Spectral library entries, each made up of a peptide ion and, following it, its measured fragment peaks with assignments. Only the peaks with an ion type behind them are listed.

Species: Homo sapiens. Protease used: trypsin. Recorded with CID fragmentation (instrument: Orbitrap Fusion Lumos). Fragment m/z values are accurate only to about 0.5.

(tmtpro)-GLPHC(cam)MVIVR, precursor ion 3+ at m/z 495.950
175.23  8.7 "y1"
355.40  73.2 "b4²⁺"
387.32  18.3 "y3"
389.54  31.6 "y6²⁺"
435.38  77.5 "b5²⁺"
490.07  55.5 "precursor-H2O³⁺"
506.55  22.4 "y8²⁺"
550.34  42.3 "b7²⁺"
572.33  13.6 "b3"
617.41  59.8 "y5"
618.42  18.5 "y5 13C"
777.47  100.0 "y6"
778.66  11.5 "y6 13C"
P(correct): 0.99

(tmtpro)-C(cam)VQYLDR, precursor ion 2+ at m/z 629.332
273.14  4.6 "y2-NH3"
465.28  9.3 "b1"
564.34  9.8 "b2"
620.60  58.2 "precursor-H2O²⁺"
692.38  23.5 "b3"
694.32  4.5 "y5"
793.39  7.8 "y6"
855.42  21.5 "b4"
856.31  3.4 "b4 13C"
968.55  16.8 "b5"
1083.74  100.0 "b6"
P(correct): 0.99

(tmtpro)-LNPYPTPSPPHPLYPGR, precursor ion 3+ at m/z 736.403
329.28  14.6 "y3"
418.36  10.5 "b1"
420.53  11.3 "y7²⁺"
492.42  12.9 "y4"
517.51  72.7 "y9²⁺"
532.39  74.6 "b2"
533.59  11.5 "b2 13C"
600.57  14.5 "y11-H2O²⁺"
609.50  87.1 "y11²⁺"
629.46  4.9 "b3"
699.61  34.9 "y13-H2O²⁺"
702.44  33.6 "y6"
703.39  14.5 "y6 13C"
708.59  100.0 "y13²⁺"
730.50  53.2 "precursor-H2O³⁺"
753.65  33.3 "b11²⁺"
792.42  83.7 "b4"
793.34  29.7 "b4 13C"
858.77  25.0 "b13²⁺"
936.51  7.7 "y8"
937.46  3.8 "y8 13C"
940.38  72.7 "b14²⁺"
990.61  44.7 "b6"
991.55  7.8 "b6 13C"
1017.05  4.3 "b16²⁺"
1120.62  6.2 "y10"
1174.69  18.1 "b8"
1175.65  6.2 "b8 13C"
1217.54  27.0 "y11"
1218.65  15.5 "y11 13C"
1415.78  24.7 "y13"
1416.68  15.0 "y13 13C"
P(correct): 0.99

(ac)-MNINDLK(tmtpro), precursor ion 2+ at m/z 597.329
288.22  6.0 "b2"
373.24  7.2 "a3"
401.29  19.5 "b3"
451.35  100.0 "y1"
452.40  42.0 "y1 13C"
511.29  52.1 "y6²⁺"
515.29  16.8 "b4"
564.37  19.6 "y2"
589.13  62.4 "precursor-NH3²⁺"
630.17  15.0 "b5"
743.30  24.1 "b6"
776.43  2.7 "y4-NH3"
793.40  13.2 "y4"
P(correct): 0.98